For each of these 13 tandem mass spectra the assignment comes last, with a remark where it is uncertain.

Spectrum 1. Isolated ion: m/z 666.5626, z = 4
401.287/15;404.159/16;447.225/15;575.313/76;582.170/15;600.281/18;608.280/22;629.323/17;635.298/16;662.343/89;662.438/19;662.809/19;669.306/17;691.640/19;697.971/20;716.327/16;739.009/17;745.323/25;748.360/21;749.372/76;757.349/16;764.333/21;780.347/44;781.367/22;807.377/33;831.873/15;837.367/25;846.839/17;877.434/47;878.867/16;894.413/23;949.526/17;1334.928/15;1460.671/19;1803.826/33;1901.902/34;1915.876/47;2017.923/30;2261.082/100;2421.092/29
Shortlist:
  DKC(cam)PVYPTELVFALDQSSGITER, carrying a calcium ion in place of two protons (+37.947 Da) at an undetermined site 0.40
Annotated peaks:
- y6, 662.34
- y5, 575.31
- y7, 749.37
- y8, 877.43
- y16, 1803.83
- b6-18, 745.32
- b5, 600.28
- b3, 404.16
- int FALD, 447.23

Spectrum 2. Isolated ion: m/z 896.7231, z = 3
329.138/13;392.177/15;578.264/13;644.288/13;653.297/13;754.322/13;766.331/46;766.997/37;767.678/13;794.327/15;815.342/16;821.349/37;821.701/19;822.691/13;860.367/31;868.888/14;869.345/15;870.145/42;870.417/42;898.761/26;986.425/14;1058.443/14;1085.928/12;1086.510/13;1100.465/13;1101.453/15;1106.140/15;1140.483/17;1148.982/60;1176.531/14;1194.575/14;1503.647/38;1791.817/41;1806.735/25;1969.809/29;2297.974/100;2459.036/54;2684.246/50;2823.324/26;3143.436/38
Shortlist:
  VEYPVMYSTDPEN(deam)GHMFNC(cam)IQR 0.60
  VEYPVMYSTDPENGHMFN(deam)C(cam)IQR 0.15
  VEYPVMYSTDPENGHMFNC(cam)IQ(deam)R 0.05
Too few site-determining ions to place the modification firmly.
Annotated peaks under the best match:
- y19^2, 1148.98
- y19^3, 766.33
- y12, 1503.65
- y14^2, 860.37
- y16, 1969.81
- y15, 1806.74
- y19-17^2, 1140.48
- b3, 392.18
- int PVMYS, 578.26
- y18^2, 1100.47

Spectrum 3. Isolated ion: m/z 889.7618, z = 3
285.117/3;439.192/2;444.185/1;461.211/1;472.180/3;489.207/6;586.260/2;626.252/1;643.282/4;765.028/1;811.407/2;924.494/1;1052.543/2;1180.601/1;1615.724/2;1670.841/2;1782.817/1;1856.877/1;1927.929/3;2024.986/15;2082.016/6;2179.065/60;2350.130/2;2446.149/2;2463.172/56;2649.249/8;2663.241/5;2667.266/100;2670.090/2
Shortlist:
  GFP(ox)GNPGPP(ox)GSPGAAGHQGAIGSP(ox)GPAGPR 0.30
Annotated peaks:
- precursor, 2667.27
- y25, 2179.07
- y28, 2463.17
- y23, 2024.99
- b5, 489.21
- y24, 2082.02
- b7, 643.28
- int P(ox)GN, 285.12
- y22, 1927.93
- b5-17, 472.18
- y28-17, 2446.15
- y27, 2350.13
- b18, 1615.72
- y9, 811.41
- y12, 1052.54
- y19, 1670.84
- b6, 586.26
- int P(ox)GNPG, 439.19
- b21, 1856.88
- b7-17, 626.25
- a5, 461.21
- y13, 1180.60
- y10, 924.49

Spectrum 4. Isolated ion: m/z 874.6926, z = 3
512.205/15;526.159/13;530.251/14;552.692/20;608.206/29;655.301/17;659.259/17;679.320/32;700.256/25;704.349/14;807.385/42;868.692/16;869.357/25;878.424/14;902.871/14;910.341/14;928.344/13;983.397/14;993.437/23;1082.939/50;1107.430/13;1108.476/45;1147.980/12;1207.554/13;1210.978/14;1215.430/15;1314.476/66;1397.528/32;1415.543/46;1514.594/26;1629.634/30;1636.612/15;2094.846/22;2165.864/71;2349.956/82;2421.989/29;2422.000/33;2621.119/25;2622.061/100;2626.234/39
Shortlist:
  NSAGQAEC(cam)SC(cam)QVTVDDAQTSENTK with a sodium ion in place of a proton (+21.982 Da); the site is not settled 0.40
Annotated peaks:
- precursor, 2622.06
- y21, 2349.96
- b12, 1314.48
- y19^2, 1082.94
- b13, 1415.54
- y10, 1108.48
- y7, 807.39
- b13-18, 1397.53
- y6, 679.32
- b15, 1629.63
- b14, 1514.59
- y9, 993.44
- precursor-18^3, 868.69
- b6-17, 512.21
- b11, 1215.43
- y22^2, 1210.98
- y8, 878.42
- y11, 1207.55

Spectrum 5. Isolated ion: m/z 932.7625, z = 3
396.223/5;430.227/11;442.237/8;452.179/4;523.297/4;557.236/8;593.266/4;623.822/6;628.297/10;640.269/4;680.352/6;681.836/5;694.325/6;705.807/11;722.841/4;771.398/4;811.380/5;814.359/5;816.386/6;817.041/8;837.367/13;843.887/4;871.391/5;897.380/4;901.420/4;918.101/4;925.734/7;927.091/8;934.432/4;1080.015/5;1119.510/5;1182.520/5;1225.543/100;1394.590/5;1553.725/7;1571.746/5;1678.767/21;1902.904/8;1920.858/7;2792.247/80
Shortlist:
  GEQGPP(ox)GPTGPQGPIGQP(ox)GPSGADGEP(ox)GPR 0.30
Annotated peaks:
- y13, 1225.54
- b9, 837.37
- y15^2, 705.81
- y6, 628.30
- y20, 1902.90
- precursor-17^3, 927.09
- y4, 442.24
- b17-18, 1553.73
- b17, 1571.75
- y9, 871.39
- y8, 814.36
- b12, 1119.51
- int QGPI, 396.22
- b5-17, 452.18

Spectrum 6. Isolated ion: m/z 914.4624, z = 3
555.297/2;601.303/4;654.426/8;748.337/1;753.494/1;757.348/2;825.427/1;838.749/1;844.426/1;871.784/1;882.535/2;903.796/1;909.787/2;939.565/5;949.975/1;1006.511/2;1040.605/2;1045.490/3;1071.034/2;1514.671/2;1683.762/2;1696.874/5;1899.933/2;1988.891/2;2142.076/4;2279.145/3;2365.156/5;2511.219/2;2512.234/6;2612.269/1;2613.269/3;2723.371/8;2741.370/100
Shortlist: not identified

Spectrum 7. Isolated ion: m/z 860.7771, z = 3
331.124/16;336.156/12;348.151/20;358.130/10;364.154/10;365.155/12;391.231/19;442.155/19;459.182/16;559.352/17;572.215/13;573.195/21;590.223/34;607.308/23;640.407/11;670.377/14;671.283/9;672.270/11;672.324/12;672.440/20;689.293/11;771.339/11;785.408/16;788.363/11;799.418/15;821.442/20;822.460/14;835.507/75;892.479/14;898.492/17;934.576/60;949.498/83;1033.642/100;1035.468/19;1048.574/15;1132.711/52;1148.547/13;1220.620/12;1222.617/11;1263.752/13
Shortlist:
  C(triox)IVVEEGKEILVGDVGATITDPFK 0.40
Annotated peaks:
- y9, 949.50
- y5, 607.31
- y7, 821.44
- b9, 1035.47
- y3, 391.23
- y10, 1048.57
- y8, 892.48
- b10, 1148.55
- a3, 336.16
- y12, 1220.62
- b3, 364.15

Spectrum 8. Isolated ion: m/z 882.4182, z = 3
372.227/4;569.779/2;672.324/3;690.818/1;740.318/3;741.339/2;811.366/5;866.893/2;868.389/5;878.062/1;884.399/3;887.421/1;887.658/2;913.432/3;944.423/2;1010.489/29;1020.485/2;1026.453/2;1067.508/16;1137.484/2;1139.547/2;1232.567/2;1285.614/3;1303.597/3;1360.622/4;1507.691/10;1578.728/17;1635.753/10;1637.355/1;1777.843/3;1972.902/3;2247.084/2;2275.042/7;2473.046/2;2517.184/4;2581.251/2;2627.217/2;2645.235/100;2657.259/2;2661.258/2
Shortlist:
  GAPGDRGEAGPP(ox)GPAGFAGPP(ox)GADGQPGAK 0.35
Annotated peaks:
- precursor, 2645.24
- y11, 1010.49
- b18, 1578.73
- y12, 1067.51
- b17, 1507.69
- b19, 1635.75
- b10, 868.39
- b9, 811.37
- y28, 2517.18
- y4, 372.23
- b16, 1360.62
- y20, 1777.84
- y7, 672.32
- y14, 1285.61
- y10, 913.43
- b8, 740.32
- b15, 1303.60
- b20^2, 866.89
- b14, 1232.57
- y13^2, 569.78

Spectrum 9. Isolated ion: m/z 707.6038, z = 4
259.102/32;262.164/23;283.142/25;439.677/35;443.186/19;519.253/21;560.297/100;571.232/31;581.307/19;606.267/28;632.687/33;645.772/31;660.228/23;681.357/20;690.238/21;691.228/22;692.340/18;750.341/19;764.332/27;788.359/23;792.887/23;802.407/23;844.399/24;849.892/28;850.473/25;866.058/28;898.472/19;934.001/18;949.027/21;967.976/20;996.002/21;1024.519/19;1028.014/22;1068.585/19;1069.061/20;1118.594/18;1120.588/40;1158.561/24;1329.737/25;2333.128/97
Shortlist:
  LFYAPTSGGPEELVPIPGNTNYAILR + a calcium ion in place of two protons (+37.947 Da) (site open) 0.35
Annotated peaks:
- y22, 2333.13
- y7, 850.47
- y22-17^2, 1158.56
- y18^2, 996.00
- y19^2, 1024.52
- y10, 1118.59

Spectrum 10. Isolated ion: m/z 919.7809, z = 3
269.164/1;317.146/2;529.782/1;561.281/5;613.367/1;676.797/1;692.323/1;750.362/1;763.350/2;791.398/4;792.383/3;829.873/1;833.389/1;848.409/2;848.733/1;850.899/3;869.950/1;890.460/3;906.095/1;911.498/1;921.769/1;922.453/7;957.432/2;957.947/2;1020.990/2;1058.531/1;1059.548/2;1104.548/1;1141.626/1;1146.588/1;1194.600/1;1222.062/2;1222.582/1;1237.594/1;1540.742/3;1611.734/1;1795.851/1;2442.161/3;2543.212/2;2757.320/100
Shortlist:
  TITSQWKEEDATLSSPAVVMPTMGR plus a sodium ion in place of a proton (+21.982 Da), site not determined 0.40
Annotated peaks:
- precursor, 2757.32
- y5, 561.28
- y7, 791.40
- y8, 890.46
- y22, 2442.16
- y19^2, 1020.99
- b13^2, 763.35
- y23, 2543.21
- y10, 1058.53
- y6, 692.32
- y10^2, 529.78

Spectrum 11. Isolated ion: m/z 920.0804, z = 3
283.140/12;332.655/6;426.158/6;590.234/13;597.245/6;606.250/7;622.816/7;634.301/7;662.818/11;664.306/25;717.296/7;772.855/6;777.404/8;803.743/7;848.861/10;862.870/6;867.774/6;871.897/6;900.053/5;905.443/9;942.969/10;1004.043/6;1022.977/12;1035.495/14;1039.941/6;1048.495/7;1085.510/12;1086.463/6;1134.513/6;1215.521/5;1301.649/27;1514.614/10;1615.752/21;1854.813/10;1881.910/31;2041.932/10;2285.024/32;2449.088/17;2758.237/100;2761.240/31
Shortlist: no peptide assigned

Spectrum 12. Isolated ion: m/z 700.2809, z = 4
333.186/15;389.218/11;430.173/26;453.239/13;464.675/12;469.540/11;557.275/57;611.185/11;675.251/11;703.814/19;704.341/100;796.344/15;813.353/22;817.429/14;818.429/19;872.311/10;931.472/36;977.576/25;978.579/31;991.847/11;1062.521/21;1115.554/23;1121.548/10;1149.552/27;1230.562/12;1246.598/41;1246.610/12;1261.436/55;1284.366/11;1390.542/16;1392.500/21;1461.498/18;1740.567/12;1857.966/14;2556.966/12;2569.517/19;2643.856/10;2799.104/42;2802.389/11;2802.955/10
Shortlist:
  LQFM(ox)VQGC(cam)ENMC(cam)PSMNLFSHGTR with a calcium ion in place of two protons (+37.947 Da); the site is not settled 0.45
  LQFMVQGC(cam)ENM(ox)C(cam)PSMNLFSHGTR with a calcium ion in place of two protons (+37.947 Da); the site is not settled 0.45
Too few site-determining ions to place the modification firmly.
Annotated peaks under the best match:
- y6, 704.34
- y5, 557.28
- y11, 1246.60
- y8, 931.47
- y10, 1149.55
- int PSMN, 430.17
- y9, 1062.52
- b11, 1392.50
- y12^2, 703.81
- y3, 333.19
- y7, 817.43
- y21, 2556.97
- b3, 389.22
- y12^3, 469.54

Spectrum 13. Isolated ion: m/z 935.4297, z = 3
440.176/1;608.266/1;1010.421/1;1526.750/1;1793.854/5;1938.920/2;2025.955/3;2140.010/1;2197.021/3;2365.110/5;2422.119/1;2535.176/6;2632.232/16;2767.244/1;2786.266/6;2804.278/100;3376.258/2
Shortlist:
  DGPP(ox)GPAGNSGSPGNP(ox)GIAGP(ox)KGDAGQP(ox)GEK 0.20
  DGPP(ox)GPAGNSGSP(ox)GNP(ox)GIAGPKGDAGQP(ox)GEK 0.15
Too few site-determining ions to place the modification firmly.
Annotated peaks under the best match:
- precursor, 2804.28
- y29, 2632.23
- y28, 2535.18
- y26, 2365.11
- y24, 2197.02
- y22, 2025.96
- y21, 1938.92
- y23, 2140.01
- y27, 2422.12
- b12, 1010.42
- b5, 440.18
- y16, 1526.75
- b7, 608.27

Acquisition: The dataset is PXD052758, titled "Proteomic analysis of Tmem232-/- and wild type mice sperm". Sample species: Mus musculus. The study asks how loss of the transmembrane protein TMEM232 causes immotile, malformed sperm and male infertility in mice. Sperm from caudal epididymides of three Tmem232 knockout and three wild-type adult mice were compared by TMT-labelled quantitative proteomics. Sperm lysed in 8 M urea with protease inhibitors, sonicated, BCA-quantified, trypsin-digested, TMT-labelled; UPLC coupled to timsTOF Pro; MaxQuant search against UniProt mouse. The protease here was trypsin. MS/MS acquired on timsTOF Pro. The peak lists were processed by MaxQuant, which moves fragments of known charge to their 1+ m/z.